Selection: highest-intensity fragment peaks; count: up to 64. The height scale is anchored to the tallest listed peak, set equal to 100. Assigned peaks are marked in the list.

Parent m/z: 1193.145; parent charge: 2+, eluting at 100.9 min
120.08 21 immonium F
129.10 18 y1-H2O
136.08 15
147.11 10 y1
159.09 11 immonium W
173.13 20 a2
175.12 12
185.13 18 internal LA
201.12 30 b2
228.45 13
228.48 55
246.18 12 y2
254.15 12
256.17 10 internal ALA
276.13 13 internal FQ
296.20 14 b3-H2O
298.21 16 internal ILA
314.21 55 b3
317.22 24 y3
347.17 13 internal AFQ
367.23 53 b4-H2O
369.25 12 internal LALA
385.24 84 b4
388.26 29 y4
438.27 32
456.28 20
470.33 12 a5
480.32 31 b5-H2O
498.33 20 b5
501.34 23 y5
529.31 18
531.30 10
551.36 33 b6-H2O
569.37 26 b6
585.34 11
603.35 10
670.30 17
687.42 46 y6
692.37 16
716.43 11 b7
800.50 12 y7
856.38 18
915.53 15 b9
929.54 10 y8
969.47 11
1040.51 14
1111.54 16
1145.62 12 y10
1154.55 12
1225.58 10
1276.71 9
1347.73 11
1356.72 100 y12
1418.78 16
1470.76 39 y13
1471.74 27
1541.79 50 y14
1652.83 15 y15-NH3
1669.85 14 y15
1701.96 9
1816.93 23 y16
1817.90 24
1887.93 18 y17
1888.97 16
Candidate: SILALAFQANPNSEEIWLAAVK
Probability correct: 99%
Mods: none
Molecular formula: C110H173N27O32
Explained intensity: 69%
From protein: Pre-mRNA-processing factor 6 (PRPF6, O94906)
Position in protein: 629-650
Species: Homo sapiens
Residues whose order the peaks leave open: S1-I2, P11-N12, S13-E14

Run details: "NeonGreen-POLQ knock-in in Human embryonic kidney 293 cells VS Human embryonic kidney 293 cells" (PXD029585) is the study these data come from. Species: Homo sapiens. Sample conditions: strain: HEK-293T; material: nuclear extract; extract: mNeonGreen-Trap immunoprecipitation. The digestion used trypsin. For these measurements the instrument was Orbitrap Exploris 480 and fragmentation was done by HCD.